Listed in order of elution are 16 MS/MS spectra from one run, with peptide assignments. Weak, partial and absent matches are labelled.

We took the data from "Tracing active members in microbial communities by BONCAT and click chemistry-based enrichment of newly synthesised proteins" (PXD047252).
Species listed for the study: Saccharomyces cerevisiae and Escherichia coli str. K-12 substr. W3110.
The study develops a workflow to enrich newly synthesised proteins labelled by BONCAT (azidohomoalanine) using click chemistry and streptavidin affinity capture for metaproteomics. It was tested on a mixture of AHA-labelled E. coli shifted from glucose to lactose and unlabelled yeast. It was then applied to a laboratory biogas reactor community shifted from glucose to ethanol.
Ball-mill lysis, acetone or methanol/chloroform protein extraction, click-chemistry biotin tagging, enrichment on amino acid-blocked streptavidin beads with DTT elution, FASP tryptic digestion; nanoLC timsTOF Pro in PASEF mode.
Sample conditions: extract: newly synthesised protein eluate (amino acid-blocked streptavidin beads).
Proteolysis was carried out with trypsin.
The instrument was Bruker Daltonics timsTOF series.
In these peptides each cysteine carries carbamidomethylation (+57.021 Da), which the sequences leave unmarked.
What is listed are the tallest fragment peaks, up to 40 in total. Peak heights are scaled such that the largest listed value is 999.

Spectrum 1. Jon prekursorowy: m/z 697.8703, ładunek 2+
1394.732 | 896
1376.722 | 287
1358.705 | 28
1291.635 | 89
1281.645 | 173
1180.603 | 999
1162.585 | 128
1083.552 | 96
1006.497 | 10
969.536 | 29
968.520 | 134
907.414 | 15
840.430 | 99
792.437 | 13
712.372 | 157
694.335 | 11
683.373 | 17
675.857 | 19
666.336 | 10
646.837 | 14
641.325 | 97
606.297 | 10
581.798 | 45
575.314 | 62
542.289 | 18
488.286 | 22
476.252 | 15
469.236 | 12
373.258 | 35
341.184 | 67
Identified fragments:
373.258,y3
488.286,y4
575.314,y5
712.372,y6
840.430,y7
968.520,y8
1083.552,y9
542.289,y9 2+
1180.603,y10
1281.645,y11
641.325,y11 2+
683.373,b6
476.252,y8-NH3 2+
1162.585,y10-H2O
581.798,y10-H2O 2+
666.336,b6-NH3
1394.732,parent
469.236,internal-PDKQ
606.297,internal-PDKQH
ID: LTPDKQHSDVVR
Confidence: 0.99
Measured neutral mass: 1393.726 Da

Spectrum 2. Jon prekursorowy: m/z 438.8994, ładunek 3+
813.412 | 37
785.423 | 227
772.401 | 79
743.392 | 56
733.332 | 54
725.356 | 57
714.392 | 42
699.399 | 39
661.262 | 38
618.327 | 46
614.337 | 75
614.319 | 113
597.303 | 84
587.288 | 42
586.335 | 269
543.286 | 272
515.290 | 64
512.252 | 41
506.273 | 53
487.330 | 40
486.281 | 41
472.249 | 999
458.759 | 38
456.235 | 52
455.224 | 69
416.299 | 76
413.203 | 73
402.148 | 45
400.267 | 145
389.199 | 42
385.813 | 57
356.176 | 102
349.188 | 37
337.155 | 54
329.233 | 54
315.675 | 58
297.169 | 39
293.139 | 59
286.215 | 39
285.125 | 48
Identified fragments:
772.401,y7
472.249,b4
543.286,b5
614.319,b6
813.412,b8
455.224,b4-NH3
725.356,b7-NH3
515.290,a5
337.155,internal-QAH
ID: RISDAAQAHFAK
Confidence: 0.45
Measured neutral mass: 1313.676 Da

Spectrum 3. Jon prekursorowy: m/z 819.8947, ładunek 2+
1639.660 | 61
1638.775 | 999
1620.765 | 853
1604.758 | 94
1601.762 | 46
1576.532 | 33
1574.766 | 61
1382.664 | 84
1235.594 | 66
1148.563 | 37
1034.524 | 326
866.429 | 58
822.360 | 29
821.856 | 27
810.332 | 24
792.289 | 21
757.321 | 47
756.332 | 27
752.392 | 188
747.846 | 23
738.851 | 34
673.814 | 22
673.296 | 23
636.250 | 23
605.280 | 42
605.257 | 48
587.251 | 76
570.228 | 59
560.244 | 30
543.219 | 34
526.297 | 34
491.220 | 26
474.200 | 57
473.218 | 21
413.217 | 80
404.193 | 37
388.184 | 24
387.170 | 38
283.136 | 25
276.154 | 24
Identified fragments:
276.154,y2
413.217,y3
526.297,y4
752.392,y6
866.429,y7
1034.524,y9
1148.563,y10
1235.594,y11
1382.664,y12
404.193,b3
491.220,b4
605.257,b5
387.170,b3-NH3
473.218,b4-H2O
474.200,b4-NH3
587.251,b5-H2O
756.332,b7-NH3
673.814,b12-NH3 2+
1638.775,parent
283.136,internal-NPA
ID: QQFSNPANPEIHEK
Confidence: 0.99
Measured neutral mass: 1637.775 Da

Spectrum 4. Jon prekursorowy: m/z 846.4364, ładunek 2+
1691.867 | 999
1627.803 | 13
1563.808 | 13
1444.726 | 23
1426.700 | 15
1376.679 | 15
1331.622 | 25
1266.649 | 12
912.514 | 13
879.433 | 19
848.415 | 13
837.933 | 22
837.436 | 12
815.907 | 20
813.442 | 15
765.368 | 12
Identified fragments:
813.442,y7
912.514,y8
1563.808,y14
879.433,b9
1331.622,b13
1444.726,b14
1376.679,y12-NH3
1426.700,b14-H2O
837.436,parent-H2O 2+
837.933,parent-NH3 2+
1691.867,parent
ID: GAGIQESHVHDVTITK
Confidence: 0.90
Measured neutral mass: 1690.858 Da

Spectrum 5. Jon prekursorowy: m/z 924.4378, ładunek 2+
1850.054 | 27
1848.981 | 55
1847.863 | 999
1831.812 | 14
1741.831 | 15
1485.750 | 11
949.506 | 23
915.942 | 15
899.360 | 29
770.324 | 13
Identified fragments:
949.506,y9
770.324,b7
899.360,b8
915.942,parent-NH3 2+
1847.863,parent
ID: SNCISHAEPVSSSFAVR
Confidence: 0.60
Measured neutral mass: 1846.861 Da

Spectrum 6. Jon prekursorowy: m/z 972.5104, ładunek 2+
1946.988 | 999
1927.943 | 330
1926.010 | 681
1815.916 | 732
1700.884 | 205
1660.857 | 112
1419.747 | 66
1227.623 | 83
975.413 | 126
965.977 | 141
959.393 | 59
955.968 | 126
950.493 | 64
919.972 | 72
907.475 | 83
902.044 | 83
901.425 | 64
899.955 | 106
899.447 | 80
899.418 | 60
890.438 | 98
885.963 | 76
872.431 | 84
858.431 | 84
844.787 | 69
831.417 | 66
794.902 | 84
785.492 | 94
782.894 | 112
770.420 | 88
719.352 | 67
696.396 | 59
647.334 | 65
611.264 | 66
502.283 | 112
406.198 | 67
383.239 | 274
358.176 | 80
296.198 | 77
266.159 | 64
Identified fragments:
383.239,y3
406.198,b3
890.438,b8
1660.857,b15
899.447,b16 2+
907.475,y16-NH3 2+
872.431,b8-H2O
899.955,b16 2+ isotope
ID: IEYAIANDRDSVTLVHK
Confidence: 0.75
Measured neutral mass: 1943.006 Da

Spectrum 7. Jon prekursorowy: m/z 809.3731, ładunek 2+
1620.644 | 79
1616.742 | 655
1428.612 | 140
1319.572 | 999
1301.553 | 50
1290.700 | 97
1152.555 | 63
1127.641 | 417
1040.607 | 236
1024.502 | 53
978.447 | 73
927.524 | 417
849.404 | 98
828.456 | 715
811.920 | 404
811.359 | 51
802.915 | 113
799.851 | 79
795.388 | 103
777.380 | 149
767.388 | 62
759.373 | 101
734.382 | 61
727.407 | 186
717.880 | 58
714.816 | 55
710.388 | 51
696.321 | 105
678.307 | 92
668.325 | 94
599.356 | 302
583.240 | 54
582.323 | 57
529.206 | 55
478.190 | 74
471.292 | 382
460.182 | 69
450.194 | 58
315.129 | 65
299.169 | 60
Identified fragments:
734.382,y6
849.404,y7
978.447,y8
1319.572,y11
299.169,b3
1301.553,y11-H2O
ID: LGQPDEEDYDAIPR
Confidence: 0.80
Measured neutral mass: 1616.732 Da

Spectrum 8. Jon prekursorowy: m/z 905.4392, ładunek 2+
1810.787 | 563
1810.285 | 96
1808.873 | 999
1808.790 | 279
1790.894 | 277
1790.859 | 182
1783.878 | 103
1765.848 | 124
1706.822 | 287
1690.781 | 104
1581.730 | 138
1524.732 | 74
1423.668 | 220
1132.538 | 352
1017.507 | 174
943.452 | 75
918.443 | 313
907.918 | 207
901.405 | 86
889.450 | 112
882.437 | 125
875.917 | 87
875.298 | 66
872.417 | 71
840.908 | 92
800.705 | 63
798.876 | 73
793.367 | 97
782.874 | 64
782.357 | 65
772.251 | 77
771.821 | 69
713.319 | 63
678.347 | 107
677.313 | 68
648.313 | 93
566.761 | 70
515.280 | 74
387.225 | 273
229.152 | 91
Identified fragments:
229.152,y2
387.225,y4
515.280,y5
678.347,y6
793.367,y7
648.313,b5
918.443,b8
1017.507,b9
1132.538,b10
1423.668,b12
1524.732,b13
1581.730,b14
901.405,b8-NH3
782.357,b14-H2O 2+
ID: YVDRNGNVVDYQTGPI
Confidence: 0.99
Measured neutral mass: 1808.864 Da

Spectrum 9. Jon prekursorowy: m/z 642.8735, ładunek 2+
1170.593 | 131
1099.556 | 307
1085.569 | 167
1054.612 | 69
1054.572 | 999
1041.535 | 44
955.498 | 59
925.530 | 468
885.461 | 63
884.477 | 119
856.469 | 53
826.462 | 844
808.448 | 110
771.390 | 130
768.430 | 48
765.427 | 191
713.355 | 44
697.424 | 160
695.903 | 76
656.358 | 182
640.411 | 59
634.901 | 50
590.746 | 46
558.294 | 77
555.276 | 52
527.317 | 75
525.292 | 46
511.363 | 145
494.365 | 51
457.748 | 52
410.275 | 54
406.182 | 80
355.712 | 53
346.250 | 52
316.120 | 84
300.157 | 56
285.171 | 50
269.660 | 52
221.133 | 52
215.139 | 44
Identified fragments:
511.363,b5
697.424,b7
826.462,b8
925.530,b9
1054.572,b10
808.448,b8-H2O
ID: GIIKVGEEVEIV
Confidence: 0.80
Measured neutral mass: 1283.732 Da

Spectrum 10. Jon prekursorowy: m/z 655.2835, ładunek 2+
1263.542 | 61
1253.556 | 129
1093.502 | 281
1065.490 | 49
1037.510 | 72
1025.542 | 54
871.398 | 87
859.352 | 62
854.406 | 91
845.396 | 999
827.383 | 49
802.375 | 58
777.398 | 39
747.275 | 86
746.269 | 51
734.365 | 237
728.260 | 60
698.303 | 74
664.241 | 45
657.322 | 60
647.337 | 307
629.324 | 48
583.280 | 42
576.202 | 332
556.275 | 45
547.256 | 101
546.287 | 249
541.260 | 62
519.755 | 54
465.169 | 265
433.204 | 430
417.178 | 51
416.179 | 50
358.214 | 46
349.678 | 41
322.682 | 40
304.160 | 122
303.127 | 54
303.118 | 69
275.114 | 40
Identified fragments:
629.324,y5
845.396,y7
465.169,b4
827.383,y7-H2O
ID: DAYDSEYFATK
Confidence: 0.25
Measured neutral mass: 1308.552 Da

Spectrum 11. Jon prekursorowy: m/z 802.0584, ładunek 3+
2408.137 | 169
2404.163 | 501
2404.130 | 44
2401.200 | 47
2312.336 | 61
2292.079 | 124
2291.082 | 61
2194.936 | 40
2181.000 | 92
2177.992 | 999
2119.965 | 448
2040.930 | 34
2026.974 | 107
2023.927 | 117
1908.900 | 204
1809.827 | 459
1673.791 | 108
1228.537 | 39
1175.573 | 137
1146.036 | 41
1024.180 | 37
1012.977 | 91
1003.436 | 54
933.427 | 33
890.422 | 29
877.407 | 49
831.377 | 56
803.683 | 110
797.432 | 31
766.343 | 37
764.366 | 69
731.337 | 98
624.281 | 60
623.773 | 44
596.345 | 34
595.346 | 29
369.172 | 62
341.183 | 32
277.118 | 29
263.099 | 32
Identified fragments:
1175.573,y10
1809.827,y16
1908.900,y17
2023.927,y18
2177.992,y20
2291.082,y21
1146.036,y21 2+
764.366,y21 3+
595.346,b6
2040.930,b19-NH3
2404.163,parent
2292.079,y21 isotope
ID: LLGPDVGFDSIN[+0.9840]DRPMAEELSK
Confidence: 0.80
Measured neutral mass: 2403.153 Da

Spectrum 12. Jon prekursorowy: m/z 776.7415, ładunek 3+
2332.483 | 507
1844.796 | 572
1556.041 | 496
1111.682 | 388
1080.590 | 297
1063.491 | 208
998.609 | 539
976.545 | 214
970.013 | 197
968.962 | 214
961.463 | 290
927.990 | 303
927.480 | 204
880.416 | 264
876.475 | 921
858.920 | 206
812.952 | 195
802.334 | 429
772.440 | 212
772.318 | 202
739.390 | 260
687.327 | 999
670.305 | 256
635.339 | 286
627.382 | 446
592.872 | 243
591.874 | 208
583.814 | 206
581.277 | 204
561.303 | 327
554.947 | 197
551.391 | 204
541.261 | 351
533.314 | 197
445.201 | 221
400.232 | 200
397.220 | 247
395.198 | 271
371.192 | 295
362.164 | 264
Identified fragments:
362.164,y3
687.327,y6
561.303,b5
998.609,b9
1111.682,b10
627.382,b12 2+
927.480,b18 2+
670.305,y6-NH3
371.192,internal-LAAD
541.261,internal-PDLSQ
927.990,b18 2+ isotope
ID: YGLNIKPVILAADGSEPDLSQQ
Confidence: 0.90
Measured neutral mass: 2327.203 Da

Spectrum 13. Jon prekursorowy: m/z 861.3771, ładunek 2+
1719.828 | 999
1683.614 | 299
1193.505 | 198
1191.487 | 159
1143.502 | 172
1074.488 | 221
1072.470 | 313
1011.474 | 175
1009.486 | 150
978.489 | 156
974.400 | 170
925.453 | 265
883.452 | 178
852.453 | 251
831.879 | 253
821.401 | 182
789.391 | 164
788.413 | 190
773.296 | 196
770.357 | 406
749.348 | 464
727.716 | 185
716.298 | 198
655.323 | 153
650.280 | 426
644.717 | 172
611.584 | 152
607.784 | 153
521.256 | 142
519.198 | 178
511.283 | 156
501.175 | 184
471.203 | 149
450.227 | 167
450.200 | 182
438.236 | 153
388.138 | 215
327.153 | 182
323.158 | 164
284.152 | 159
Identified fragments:
450.200,y4
650.280,y6
749.348,y7
773.296,b6
1072.470,b9
1143.502,b10
ID: ACWPEESLVAECSAL
Confidence: 0.90
Measured neutral mass: 1720.740 Da

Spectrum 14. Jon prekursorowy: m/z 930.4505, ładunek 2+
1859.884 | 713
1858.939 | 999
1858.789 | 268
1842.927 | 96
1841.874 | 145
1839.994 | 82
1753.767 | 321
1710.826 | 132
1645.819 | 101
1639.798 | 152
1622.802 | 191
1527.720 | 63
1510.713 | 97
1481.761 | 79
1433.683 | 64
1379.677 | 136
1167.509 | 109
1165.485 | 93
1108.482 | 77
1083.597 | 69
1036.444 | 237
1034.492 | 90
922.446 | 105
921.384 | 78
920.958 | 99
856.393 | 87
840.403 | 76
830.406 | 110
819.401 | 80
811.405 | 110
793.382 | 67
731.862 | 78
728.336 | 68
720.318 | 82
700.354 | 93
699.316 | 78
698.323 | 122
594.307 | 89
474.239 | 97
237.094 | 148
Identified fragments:
594.307,y5
720.318,b6
1167.509,b10
1379.677,b12
1639.798,b14
1710.826,b15
1622.802,b14-NH3
811.405,b14-H2O 2+
1859.884,parent
ID: IGEQEYFDKGVLM[+15.9949]IAM
Confidence: 0.45
Alternative assignments: IGEQEYFDKGVLMIAM[+15.9949] (0.15)
Too few site-determining ions to place the modification firmly.
Measured neutral mass: 1858.886 Da

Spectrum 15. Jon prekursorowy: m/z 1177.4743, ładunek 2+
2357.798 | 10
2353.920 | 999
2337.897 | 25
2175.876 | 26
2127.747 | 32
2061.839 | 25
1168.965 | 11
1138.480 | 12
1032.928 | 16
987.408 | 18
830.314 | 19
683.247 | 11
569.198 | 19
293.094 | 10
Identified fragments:
293.094,y3
569.198,y5
683.247,y6
830.314,y7
2127.747,y19
1138.480,b10
2061.839,b18
2175.876,b20
1168.965,parent-NH3 2+
2353.920,parent
ID: LIGDDEHGWDDDGVFNFEGGC
Confidence: 0.90
Measured neutral mass: 2352.934 Da

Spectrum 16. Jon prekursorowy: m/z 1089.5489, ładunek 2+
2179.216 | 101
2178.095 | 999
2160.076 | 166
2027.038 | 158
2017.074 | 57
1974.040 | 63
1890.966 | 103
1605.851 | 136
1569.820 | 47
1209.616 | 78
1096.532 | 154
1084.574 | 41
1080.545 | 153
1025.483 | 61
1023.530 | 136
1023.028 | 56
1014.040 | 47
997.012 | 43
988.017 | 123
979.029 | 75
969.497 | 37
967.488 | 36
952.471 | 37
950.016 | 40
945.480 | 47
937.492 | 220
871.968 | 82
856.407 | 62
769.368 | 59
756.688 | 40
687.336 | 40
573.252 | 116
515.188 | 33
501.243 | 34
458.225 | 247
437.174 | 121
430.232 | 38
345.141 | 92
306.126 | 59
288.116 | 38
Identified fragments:
306.126,y3
437.174,y4
1025.483,y9
1096.532,y10
1209.616,y11
1605.851,y15
1890.966,y18
288.116,b3
345.141,b4
458.225,b5
573.252,b6
769.368,b8
856.407,b9
969.497,b10
1974.040,b19
1023.028,b20 2+
937.492,y18-NH3 2+
988.017,y19-NH3 2+
1023.530,y20-NH3 2+
2027.038,b20-H2O
1014.040,b20-H2O 2+
430.232,a5
1080.545,parent-H2O 2+
2178.095,parent
ID: DATGIDPVSLIAFDKVVMTAD
Confidence: 0.99
Measured neutral mass: 2177.083 Da